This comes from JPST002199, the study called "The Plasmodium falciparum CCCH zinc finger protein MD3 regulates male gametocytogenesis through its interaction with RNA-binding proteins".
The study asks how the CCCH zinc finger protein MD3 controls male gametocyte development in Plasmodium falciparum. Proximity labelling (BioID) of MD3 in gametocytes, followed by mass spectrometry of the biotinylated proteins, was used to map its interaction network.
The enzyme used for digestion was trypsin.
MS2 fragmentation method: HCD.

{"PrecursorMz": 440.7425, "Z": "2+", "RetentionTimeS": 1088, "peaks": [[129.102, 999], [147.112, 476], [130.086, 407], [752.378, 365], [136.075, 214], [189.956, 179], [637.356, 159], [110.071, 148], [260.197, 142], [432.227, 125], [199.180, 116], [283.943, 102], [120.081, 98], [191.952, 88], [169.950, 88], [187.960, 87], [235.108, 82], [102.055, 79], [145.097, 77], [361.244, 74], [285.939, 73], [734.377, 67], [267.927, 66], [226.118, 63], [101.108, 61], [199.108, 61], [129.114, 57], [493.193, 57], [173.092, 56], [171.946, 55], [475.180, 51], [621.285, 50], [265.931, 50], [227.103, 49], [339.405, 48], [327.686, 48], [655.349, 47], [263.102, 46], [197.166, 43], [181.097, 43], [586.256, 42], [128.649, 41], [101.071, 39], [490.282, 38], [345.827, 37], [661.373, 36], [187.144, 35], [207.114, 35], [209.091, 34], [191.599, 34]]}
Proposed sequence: KDFETLK
How sure: 99%
Modified residues: none | Calculated monoisotopic mass: 879.4702 Da | Error: +0.3 ppm | Bonds covered: 6 of 6 | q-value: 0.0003 | Precursor neutral mass: 879.470 Da | Stretches of unproven order: none
Assignments: 101.108 [a1], 102.055 [immonium E], 120.081 [immonium F], 129.102 [y1-H2O], 130.086 [y1-NH3], 147.112 [y1], 226.118 [b2-H2O], 227.103 [b2-NH3], 260.197 [y2], 361.244 [y3], 432.227 [p-NH3^2+], 490.282 [y4], 493.193 [internal DFET], 621.285 [b5], 637.356 [y5], 734.377 [b6], 752.378 [y6]